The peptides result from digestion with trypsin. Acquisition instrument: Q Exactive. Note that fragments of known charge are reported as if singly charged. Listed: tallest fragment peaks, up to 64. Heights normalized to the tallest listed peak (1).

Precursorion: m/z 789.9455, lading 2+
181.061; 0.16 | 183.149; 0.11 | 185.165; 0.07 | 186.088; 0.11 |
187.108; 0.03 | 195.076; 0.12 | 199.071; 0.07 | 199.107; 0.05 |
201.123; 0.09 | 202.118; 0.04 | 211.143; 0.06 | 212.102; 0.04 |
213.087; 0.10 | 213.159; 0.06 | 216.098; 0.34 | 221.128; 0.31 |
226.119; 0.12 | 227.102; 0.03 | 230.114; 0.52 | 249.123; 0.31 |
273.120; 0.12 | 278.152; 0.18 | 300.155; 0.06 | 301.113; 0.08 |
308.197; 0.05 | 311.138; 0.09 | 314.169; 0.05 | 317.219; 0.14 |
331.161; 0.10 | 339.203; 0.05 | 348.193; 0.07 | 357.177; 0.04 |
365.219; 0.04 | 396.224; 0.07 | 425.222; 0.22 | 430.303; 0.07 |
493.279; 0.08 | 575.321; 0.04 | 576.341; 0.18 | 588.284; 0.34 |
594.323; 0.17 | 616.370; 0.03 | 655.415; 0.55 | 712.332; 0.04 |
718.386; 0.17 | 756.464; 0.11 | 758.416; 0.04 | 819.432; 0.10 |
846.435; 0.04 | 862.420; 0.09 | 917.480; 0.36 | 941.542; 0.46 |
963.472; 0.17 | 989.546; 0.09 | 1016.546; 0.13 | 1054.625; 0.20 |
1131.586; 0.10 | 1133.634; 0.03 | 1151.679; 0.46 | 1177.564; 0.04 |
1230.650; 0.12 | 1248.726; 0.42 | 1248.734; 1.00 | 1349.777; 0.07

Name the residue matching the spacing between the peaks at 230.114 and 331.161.
The peaks are 101.047 apart, matching threonine (T) with residue mass 101.048.

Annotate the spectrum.
y3 +GLK (317.219) | y4 +L (430.303) | y6 +PQ (655.415) | y7 +T (756.464) | y9 +GQ (941.542) | y10 +L (1054.625) | y11 +P (1151.679) | y11++ (576.341) | y12 +P (1248.734) | y13 +T (1349.777) | b2 +TQ (230.114) | b3 +T (331.161) | b2-H2O (212.102) | b2-NH3 (213.087) | b11-H2O (1131.586) | a2 (202.118) | int. PL-CO (183.149) | int. GQ (186.088) | int. TP (199.107) | int. PL (211.143) | int. PQ (226.119) | int. PPL (308.197) | int. PQL (339.203) | int. PPLG (365.219) | int. PLGQ (396.224) | int. PPLGQ (493.279) | int. PPLGQT (594.323)

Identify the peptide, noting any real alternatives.
TQTPPLGQTPQLGLK (99%)

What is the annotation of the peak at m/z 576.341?
m/z 576.341 = y11++; the last 11 residues (PLGQTPQLGLK), charge 2+.

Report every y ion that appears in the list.
y3, y4, y6, y7, y9, y10, y11, y12 and y13.

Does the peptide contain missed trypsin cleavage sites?
It has none.

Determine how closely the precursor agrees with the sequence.
That is an error of -0.8 ppm, since the calculated m/z is 789.9461.